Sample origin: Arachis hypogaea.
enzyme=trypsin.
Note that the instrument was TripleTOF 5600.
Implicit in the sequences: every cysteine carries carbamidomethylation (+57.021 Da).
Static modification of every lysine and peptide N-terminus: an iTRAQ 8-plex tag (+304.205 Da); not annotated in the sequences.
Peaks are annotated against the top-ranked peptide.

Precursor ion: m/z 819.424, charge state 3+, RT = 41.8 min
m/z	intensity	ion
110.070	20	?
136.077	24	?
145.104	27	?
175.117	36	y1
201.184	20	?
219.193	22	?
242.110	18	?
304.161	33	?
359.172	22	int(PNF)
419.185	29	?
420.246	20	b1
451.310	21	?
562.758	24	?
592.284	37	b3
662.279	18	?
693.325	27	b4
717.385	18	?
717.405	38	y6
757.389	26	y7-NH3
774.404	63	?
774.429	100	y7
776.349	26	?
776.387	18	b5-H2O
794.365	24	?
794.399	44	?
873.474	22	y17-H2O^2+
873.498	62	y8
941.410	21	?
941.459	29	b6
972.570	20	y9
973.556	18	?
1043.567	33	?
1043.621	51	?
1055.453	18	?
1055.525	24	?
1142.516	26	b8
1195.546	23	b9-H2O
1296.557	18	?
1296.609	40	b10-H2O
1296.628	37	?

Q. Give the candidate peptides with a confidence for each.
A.
#1 DGDTTFNSATVAVVGPNFLAR: 0.99